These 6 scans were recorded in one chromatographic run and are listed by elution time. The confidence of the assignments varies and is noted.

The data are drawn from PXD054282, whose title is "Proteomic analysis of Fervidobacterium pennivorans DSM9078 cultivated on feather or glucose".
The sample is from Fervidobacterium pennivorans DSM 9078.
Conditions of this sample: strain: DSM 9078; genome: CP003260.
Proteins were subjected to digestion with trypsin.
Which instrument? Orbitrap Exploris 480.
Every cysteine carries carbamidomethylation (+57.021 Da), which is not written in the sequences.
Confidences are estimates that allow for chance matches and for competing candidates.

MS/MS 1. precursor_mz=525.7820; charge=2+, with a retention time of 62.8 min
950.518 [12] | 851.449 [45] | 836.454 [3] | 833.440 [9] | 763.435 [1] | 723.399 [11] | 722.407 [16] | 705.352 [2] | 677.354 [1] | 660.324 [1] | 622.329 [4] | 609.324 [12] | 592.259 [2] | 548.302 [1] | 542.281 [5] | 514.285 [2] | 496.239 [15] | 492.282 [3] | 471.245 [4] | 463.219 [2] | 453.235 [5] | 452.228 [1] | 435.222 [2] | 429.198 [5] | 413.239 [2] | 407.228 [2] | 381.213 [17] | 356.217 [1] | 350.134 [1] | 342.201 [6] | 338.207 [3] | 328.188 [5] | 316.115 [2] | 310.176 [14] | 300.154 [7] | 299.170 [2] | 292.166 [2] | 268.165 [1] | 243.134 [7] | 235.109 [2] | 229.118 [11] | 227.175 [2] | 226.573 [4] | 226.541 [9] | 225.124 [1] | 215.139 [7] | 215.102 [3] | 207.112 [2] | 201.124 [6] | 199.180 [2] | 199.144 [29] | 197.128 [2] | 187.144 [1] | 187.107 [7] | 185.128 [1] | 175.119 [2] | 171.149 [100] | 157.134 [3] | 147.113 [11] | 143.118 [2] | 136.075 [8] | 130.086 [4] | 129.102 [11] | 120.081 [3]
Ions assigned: [(175.119, "y1"), (452.228, "y3"), (622.329, "y5"), (836.454, "y7"), (215.102, "b2"), (328.188, "b3"), (310.176, "b3-H2O"), (187.107, "a2"), (136.075, "imm Y")]
Proposed sequence: DVLTGLYNR, probability 0.90
Error: -1.1 ppm; Share of listed intensity explained: 10%; Source protein: Diguanylate cyclase (GGDEF) domain-containing protein (Ferpe_0785, H9UBK9); Measured neutral mass: 1049.549 Da
Further peaks fit a co-eluting peptide: VVELLDAYK, charge 2, m/z 525.30; its peaks: y1 147.113, b2 199.144, y3 381.213, y4 496.239, y5 609.324, y6 722.407, y7 851.449, y8 950.518

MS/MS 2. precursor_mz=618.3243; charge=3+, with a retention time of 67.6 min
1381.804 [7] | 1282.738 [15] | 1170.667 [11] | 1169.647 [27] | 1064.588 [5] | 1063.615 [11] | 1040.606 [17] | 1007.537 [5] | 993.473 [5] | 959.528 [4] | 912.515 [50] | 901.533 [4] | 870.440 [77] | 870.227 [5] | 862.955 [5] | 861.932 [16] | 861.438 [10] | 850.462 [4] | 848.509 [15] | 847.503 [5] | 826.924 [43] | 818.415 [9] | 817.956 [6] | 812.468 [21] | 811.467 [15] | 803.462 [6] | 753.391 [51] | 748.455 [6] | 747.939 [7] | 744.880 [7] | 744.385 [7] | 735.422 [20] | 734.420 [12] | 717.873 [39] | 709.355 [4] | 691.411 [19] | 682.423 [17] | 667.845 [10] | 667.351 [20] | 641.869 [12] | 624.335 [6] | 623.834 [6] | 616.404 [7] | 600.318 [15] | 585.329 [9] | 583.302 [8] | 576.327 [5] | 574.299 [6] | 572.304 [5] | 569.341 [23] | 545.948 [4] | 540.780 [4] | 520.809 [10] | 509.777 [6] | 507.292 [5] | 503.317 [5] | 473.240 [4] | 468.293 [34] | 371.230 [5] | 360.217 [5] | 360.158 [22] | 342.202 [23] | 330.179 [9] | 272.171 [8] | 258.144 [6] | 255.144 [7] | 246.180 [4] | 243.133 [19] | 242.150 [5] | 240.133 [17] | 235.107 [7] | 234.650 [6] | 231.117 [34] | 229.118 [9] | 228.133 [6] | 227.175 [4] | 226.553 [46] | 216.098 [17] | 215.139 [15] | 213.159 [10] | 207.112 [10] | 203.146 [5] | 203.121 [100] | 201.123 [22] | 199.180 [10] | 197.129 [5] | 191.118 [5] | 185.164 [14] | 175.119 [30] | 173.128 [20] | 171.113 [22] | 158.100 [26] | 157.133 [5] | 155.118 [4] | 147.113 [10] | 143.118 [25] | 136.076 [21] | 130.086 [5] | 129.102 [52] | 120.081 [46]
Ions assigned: [(175.119, "y1"), (509.777, "y8++"), (574.299, "y9++"), (623.834, "y10++"), (667.351, "y11++"), (717.873, "y12++"), (753.391, "y13++"), (826.924, "y14++"), (870.440, "y15++"), (201.123, "b2"), (667.845, "b12++"), (709.355, "y12-NH3++"), (744.385, "y13-H2O++"), (744.880, "y13-NH3++"), (818.415, "y14-NH3++"), (861.438, "y15-H2O++"), (861.932, "y15-NH3++"), (330.179, "b3-H2O"), (173.128, "a2"), (371.230, "internal-EKI"), (120.081, "imm F"), (624.335, "y10++ M+1")]
Proposed sequence: ISFATSVEKIEEGMRR, probability 0.99
Error: -0.1 ppm; Share of listed intensity explained: 30%; Source protein: Aspartate/tyrosine/aromatic aminotransferase (Ferpe_1083, H9UCE5); Measured neutral mass: 1851.951 Da
Further peaks fit a co-eluting peptide: AVSQLGAVFNVK, charge 2, m/z 616.85; its peaks: y1 147.113, b2 171.113, y2 246.180, b3 258.144, y4 507.292, y7 734.420, y8 847.503

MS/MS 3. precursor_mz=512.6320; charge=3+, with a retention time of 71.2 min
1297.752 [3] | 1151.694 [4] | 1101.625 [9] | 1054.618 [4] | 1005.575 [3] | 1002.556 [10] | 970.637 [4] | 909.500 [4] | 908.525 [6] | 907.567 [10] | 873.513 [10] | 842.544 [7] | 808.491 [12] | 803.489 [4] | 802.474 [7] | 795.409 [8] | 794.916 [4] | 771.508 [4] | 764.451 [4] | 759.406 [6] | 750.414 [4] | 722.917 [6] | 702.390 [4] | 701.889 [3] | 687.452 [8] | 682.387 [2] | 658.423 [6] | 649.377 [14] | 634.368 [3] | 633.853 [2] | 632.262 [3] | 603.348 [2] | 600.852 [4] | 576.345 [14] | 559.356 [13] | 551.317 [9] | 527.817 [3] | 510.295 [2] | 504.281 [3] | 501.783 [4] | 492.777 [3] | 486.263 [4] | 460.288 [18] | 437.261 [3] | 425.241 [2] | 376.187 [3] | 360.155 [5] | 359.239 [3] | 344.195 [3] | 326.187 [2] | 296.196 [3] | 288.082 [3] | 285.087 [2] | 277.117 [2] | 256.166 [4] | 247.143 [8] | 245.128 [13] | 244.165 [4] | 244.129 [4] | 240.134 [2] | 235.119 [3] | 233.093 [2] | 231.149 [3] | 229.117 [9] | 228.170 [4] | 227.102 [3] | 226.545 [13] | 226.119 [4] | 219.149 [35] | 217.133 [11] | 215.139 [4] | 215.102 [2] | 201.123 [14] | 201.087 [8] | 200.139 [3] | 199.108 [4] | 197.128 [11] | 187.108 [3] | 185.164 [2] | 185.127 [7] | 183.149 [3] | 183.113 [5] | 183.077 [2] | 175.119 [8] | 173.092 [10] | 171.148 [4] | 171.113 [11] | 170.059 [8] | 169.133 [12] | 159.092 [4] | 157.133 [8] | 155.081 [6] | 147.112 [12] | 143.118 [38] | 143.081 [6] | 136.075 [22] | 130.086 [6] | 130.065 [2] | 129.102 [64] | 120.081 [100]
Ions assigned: [(147.112, "y1"), (510.295, "y4"), (808.491, "y7"), (907.567, "y8"), (1054.618, "y9"), (527.817, "y9++"), (1151.694, "y10"), (576.345, "y10++"), (633.853, "y11++"), (171.113, "b2"), (129.102, "y1-H2O"), (130.086, "y1-NH3"), (143.118, "a2"), (344.195, "internal-PFV"), (360.155, "internal-DPF"), (120.081, "imm F"), (136.075, "imm Y")]
Proposed sequence: AVVDPFVGKLSYIK, probability 0.99
Error: -1.1 ppm; Share of listed intensity explained: 39%; Source protein: Elongation factor G (Ferpe_0029, H9U9J8); Measured neutral mass: 1534.874 Da

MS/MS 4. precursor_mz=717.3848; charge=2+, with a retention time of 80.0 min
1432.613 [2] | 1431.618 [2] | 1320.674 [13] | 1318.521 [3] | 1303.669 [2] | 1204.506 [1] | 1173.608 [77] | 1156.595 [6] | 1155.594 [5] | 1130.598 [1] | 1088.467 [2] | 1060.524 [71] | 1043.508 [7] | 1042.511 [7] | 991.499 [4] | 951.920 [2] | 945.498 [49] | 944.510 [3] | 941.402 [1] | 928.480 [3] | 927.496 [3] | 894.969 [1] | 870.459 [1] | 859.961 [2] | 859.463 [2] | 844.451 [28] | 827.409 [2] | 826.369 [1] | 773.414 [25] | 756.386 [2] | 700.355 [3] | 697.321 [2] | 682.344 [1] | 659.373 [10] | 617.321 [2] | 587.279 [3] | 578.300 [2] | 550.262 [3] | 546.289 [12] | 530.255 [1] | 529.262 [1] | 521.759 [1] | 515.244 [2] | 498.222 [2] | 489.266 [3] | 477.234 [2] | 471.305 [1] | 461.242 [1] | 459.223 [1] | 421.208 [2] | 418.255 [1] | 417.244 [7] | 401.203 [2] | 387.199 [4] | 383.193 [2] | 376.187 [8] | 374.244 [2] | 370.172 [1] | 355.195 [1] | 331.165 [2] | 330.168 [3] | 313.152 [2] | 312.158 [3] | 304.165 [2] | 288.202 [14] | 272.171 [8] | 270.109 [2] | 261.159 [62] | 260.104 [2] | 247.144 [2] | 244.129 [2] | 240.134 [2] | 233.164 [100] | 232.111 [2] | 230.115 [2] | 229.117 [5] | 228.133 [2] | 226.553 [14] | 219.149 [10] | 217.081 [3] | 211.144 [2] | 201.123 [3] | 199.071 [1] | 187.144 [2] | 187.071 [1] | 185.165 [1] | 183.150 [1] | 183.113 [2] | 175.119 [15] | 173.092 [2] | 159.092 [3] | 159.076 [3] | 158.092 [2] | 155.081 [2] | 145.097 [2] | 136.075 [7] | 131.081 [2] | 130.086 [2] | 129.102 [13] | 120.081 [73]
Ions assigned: [(175.119, "y1"), (288.202, "y2"), (417.244, "y3"), (546.289, "y4"), (659.373, "y5"), (773.414, "y6"), (844.451, "y7"), (945.498, "y8"), (1060.524, "y9"), (1173.608, "y10"), (1320.674, "y11"), (261.159, "b2"), (374.244, "b3"), (489.266, "b4"), (158.092, "y1-NH3"), (529.262, "y4-NH3"), (756.386, "y6-NH3"), (927.496, "y8-H2O"), (928.480, "y8-NH3"), (1042.511, "y9-H2O"), (521.759, "y9-H2O++"), (1155.594, "y10-H2O"), (578.300, "y10-H2O++"), (233.164, "a2"), (145.097, "internal-TA-CO"), (155.081, "internal-TA-H2O"), (173.092, "internal-TA"), (199.071, "internal-DT-H2O"), (201.123, "internal-LD-CO"), (217.081, "internal-DT"), (228.133, "internal-NL"), (229.117, "internal-LD"), (376.187, "internal-FLD"), (401.203, "internal-LDTA"), (477.234, "internal-FLDT"), (120.081, "imm F"), (1043.508, "y9-H2O M+1"), (1156.595, "y10-H2O M+1")]
Proposed sequence: IFLDTANLEEIR, probability 0.99
Error: -0.8 ppm; Share of listed intensity explained: 79%; Source protein: Probable transaldolase (tal, H9UEJ5); Measured neutral mass: 1432.755 Da
Further peaks fit a co-eluting peptide: FVGVGEKIDDFDEFYPDR, charge 3, m/z 716.67; its peaks: b2 247.144, b3 304.165, y3 387.199, y4 550.262, y6 826.369, y7 941.402, y8 1088.467, y10 1318.521

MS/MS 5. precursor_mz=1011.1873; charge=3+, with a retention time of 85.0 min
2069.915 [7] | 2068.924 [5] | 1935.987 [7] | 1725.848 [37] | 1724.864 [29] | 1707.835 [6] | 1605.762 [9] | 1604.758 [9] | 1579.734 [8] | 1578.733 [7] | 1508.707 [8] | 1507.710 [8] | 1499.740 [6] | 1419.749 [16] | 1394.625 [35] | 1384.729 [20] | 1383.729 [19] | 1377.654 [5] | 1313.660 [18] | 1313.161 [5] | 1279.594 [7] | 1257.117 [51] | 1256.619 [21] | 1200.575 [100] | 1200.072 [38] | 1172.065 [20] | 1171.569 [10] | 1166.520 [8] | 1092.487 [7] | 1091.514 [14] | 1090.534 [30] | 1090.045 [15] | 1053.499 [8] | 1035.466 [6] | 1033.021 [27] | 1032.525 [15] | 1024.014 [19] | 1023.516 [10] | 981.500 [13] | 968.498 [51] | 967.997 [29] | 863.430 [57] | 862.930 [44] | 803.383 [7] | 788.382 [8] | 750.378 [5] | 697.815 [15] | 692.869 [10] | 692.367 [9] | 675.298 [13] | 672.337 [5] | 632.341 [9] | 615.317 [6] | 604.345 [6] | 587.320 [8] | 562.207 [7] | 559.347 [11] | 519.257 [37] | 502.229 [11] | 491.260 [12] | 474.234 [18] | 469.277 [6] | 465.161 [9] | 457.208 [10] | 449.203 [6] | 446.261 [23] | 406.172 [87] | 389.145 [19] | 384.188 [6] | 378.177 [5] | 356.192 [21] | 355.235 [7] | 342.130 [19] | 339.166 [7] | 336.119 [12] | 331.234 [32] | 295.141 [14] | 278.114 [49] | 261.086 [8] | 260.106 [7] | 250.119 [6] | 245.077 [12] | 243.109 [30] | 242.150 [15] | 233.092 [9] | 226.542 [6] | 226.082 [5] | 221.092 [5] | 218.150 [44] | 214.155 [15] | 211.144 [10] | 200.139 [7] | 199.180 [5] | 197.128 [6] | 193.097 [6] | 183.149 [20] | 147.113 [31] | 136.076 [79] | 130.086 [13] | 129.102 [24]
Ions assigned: [(147.113, "y1"), (981.500, "y8"), (491.260, "y8++"), (604.345, "y10++"), (1419.749, "y12"), (260.106, "b2"), (1499.740, "b13"), (750.378, "b13++"), (129.102, "y1-H2O"), (130.086, "y1-NH3")]
Proposed sequence: VCIGCEEKDPVLVLPDLLPHLDKEDK, probability 0.60
Measured neutral mass: 3030.540 Da
Further peaks fit a co-eluting peptide: YNQLLGYDEPIPEDGYRGEYVIDIAK, charge 3, m/z 1010.83; its peaks: y2 218.150, b2 278.114, y3 331.234, b3 406.172, y4 446.261, b4 519.257, y5 559.347, b5 632.341, y12 1383.729, y15 1724.864

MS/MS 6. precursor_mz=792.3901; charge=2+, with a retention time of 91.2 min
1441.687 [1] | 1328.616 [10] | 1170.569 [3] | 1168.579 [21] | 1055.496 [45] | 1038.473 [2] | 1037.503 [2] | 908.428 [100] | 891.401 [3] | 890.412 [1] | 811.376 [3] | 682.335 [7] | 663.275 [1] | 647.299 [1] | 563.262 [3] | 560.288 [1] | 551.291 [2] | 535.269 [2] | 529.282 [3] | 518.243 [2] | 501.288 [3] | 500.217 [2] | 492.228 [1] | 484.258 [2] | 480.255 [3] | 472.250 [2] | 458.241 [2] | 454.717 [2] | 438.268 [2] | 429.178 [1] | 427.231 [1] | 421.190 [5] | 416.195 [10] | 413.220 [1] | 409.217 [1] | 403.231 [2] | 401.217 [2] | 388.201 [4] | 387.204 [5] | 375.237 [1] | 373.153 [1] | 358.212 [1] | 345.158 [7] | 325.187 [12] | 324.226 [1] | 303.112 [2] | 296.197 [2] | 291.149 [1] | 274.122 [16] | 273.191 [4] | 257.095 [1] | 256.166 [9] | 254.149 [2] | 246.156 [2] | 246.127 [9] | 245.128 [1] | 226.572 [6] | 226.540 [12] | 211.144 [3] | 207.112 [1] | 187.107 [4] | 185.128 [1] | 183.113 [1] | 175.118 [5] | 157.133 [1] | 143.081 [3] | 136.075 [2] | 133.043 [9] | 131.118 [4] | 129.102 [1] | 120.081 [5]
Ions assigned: [(175.118, "y1"), (246.156, "y2"), (409.217, "y3"), (480.255, "y4"), (551.291, "y5"), (682.335, "y6"), (811.376, "y7"), (908.428, "y8"), (454.717, "y8++"), (1055.496, "y9"), (1168.579, "y10"), (1328.616, "y11"), (1441.687, "y12"), (143.081, "b2"), (256.166, "b3"), (416.195, "b4"), (529.282, "b5"), (890.412, "y8-H2O"), (891.401, "y8-NH3"), (1038.473, "y9-NH3"), (388.201, "a4"), (157.133, "internal-AL-CO"), (185.128, "internal-AL"), (245.128, "internal-FP"), (246.127, "internal-LC-CO"), (274.122, "internal-LC"), (345.158, "internal-ALC"), (358.212, "internal-LFP"), (387.204, "internal-LCL"), (421.190, "internal-CLF"), (429.178, "internal-PEMA"), (458.241, "internal-ALCL"), (500.217, "internal-PEMAA"), (518.243, "internal-CLFP"), (663.275, "internal-PEMAAY"), (120.081, "imm F"), (133.043, "imm C(cam)"), (136.075, "imm Y")]
Proposed sequence: AALCLFPEMAAYAR, probability 0.99
Error: +1.3 ppm; Share of listed intensity explained: 77%; Source protein: Ribose 5-phosphate isomerase B (Ferpe_0994, H9UC60); Measured neutral mass: 1582.766 Da